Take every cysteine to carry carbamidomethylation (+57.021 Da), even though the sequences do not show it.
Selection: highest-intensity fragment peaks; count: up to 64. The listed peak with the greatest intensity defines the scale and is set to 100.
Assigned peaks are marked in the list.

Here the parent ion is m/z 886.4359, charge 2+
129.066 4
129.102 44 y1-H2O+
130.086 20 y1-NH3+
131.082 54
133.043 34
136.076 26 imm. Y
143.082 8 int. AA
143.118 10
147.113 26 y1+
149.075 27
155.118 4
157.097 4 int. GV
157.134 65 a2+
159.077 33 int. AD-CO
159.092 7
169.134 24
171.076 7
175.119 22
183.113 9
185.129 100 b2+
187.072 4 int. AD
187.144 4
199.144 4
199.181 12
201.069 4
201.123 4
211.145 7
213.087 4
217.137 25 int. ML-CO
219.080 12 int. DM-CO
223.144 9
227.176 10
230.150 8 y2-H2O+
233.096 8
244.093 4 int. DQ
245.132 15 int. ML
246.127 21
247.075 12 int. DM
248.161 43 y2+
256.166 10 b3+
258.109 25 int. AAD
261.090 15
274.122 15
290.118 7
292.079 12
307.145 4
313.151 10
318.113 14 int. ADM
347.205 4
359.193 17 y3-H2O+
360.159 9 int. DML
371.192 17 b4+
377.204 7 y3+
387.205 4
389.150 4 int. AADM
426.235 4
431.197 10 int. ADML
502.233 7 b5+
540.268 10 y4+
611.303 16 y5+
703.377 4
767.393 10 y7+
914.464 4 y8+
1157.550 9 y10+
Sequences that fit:
* LAADMLDQFGVAYETK | 99%
Modified residues: none
Elemental formula: C79H122N18O26S
Monoisotopic mass: 1770.8498 Da
Precursor mass error: +4.2 ppm
Matched intensity: 63%
Protein's organism: Vibrio anguillarum
Order not fixed by the main ion series: L1-A2, D7-Q8, G10-V11

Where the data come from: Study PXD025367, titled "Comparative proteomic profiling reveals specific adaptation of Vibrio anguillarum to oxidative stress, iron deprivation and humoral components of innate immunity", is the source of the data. Sampled organism(s): Vibrio anguillarum. Digestion was done with trypsin. The instrument was Q Exactive, and the fragmentation method was HCD.